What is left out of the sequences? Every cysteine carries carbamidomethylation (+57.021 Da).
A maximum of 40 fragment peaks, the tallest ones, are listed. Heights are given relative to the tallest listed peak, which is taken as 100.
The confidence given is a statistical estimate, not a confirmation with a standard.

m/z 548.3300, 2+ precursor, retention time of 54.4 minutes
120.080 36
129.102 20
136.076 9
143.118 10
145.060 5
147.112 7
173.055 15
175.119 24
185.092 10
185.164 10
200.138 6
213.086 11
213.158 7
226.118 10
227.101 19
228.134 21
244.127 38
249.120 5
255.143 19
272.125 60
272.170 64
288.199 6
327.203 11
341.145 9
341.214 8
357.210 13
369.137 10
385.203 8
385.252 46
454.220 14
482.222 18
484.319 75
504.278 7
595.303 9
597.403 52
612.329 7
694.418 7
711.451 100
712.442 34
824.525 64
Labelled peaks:
  145.060 a2
  173.055 b2
  175.119 y1
  185.164 internal VL-CO
  200.138 internal LN-CO
  213.158 internal VL
  228.134 internal LN
  244.127 a3
  255.143 y2-NH3
  272.125 b3
  272.170 y2
  341.214 internal LNL
  357.210 a4
  385.203 b4
  385.252 y3
  482.222 b5-NH3
  484.319 y4
  595.303 b6-NH3
  597.403 y5
  612.329 b6
  694.418 y6-NH3
  711.451 y6
  824.525 y7
Top candidate: N[Deamidated]GVLNLVIPR
Confidence: 0.98
Alternatives: none
Monoisotopic mass: 1094.6448 Da | Explained intensity: 75% | Neutral mass: 1094.645 Da

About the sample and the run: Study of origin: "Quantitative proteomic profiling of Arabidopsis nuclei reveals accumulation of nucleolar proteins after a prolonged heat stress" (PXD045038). Sampled organism(s): Arabidopsis thaliana. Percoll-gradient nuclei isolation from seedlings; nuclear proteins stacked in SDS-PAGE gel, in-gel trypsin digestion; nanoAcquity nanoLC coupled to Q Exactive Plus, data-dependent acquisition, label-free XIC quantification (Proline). Recorded for this sample: strain: Col-0; material: seedling nuclei; time: 15-day-old seedlings; medium: MS medium with 1% sucrose; extract: nuclear protein extract. The proteins underwent trypsin digestion. Spectra from Q Exactive Plus.